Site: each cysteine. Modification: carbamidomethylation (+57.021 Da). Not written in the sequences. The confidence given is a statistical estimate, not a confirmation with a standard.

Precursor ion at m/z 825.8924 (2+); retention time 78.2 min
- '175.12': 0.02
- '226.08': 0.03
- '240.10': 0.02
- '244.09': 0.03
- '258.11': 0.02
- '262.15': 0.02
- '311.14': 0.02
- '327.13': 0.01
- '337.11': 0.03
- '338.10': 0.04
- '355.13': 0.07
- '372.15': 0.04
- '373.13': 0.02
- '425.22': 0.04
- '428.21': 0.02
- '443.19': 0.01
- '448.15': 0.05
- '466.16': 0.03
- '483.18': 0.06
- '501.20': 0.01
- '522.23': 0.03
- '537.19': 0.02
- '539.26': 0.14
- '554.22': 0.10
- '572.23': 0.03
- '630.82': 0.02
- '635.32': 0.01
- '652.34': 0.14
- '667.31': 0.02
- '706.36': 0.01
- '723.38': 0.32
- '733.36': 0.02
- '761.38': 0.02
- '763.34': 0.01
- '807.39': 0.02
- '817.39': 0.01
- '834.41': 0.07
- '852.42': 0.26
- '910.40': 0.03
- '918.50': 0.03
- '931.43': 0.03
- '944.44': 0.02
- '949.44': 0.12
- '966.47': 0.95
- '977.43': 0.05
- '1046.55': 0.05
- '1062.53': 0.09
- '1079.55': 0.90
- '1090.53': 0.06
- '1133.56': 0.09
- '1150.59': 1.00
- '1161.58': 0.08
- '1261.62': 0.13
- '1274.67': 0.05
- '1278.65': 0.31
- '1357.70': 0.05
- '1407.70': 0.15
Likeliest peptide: ENEQALNEALNYSR
Confidence: confident
PTMs: none
Chemical formula: C68H107N21O27
Theoretical neutral mass: 1649.7645 Da
Precursor error: +3.5 ppm
Matched intensity: 86%
Bond coverage: 13 of 13
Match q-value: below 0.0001
Measured neutral mass: 1649.770 Da
Order not shown by the fragments: none
Peak annotations: y1 = 175.12; b2-H2O = 226.08; int EQ-H2O = 240.10; b2 = 244.09; int EQ = 258.11; y2 = 262.15; b3-H2O = 355.13; int NEQ = 372.15; b3 = 373.13; y3 = 425.22; int ALNE = 428.21; int NEQA = 443.19; b4-H2O = 483.18; b4 = 501.20; y4-NH3 = 522.23; y4 = 539.26; b5-H2O = 554.22; b5 = 572.23; y11-H2O(2+) = 630.82; y5-NH3 = 635.32; y5 = 652.34; b6-H2O = 667.31; y6-NH3 = 706.36; y6 = 723.38; y13(2+) = 761.38; y7-H2O = 834.41; y7 = 852.42; b8-H2O = 910.40; y8-NH3 = 949.44; y8 = 966.47; y9-NH3 = 1062.53; y9 = 1079.55; y10-NH3 = 1133.56; y10 = 1150.59; y11-NH3 = 1261.62; y11 = 1278.65

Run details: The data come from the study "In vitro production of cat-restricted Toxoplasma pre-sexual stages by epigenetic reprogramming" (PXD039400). Organisms in this study: Homo sapiens and Toxoplasma gondii RH. Sample details: strain: RH AP2XII-1 mAID / AP2XI-2 mAID; material: infected human foreskin fibroblast cells; genotype: AP2XII-1 and AP2XI-2 conditional double knockdown (auxin-inducible degron); treatment: indole-3-acetic acid (AP2 depletion); time: 48 h; medium: DMEM with 10% fetal bovine serum. Digested with trypsin. Acquired on Q Exactive HF.